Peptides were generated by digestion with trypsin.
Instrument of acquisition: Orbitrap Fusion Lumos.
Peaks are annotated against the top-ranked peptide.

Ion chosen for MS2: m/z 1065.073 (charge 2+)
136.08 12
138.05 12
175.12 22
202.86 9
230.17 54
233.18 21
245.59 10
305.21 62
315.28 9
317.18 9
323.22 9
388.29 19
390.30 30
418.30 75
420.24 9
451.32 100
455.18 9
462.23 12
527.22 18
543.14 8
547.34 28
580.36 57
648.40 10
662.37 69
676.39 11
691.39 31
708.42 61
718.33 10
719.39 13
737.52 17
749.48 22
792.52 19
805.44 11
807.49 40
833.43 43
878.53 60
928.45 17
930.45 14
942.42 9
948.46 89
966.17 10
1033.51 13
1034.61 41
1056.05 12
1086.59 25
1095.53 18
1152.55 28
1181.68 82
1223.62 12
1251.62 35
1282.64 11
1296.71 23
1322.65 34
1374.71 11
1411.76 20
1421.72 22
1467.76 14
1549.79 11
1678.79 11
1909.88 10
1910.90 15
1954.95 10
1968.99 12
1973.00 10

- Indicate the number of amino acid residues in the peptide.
  Residues: 14.

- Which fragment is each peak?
  tag ion at 305.21, a1 at 390.30, b1 at 418.30, y1 at 451.32, b2 at 547.34, y2 at 580.36, b3 at 662.37, y3-NH3 at 691.39, y3 at 708.42, b4 at 719.39, a5 at 805.44, y4 at 807.49, b5 at 833.43, y5 at 878.53, b6-H2O at 930.45, b6 at 948.46, y7 at 1034.61, b7 at 1095.53, b8 at 1152.55, y8 at 1181.68, a9 at 1223.62, b9 at 1251.62, y9 at 1296.71, b10 at 1322.65, b11 at 1421.72, b12 at 1549.79

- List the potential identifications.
  * (+304.21)-IEDGNN(+0.98)FGVAVQEK(+304.21)	99%

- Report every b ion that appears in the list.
  b1, b2, b3, b4, b5, b6, b7, b8, b9, b10, b11 and b12.

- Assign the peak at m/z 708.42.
  You are looking at y3 at m/z 708.42, which corresponds to the last 3 residues (QEK), charge 1+.

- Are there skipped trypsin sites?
  No site was missed.

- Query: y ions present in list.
  y1, y2, y3, y4, y5, y7, y8 and y9.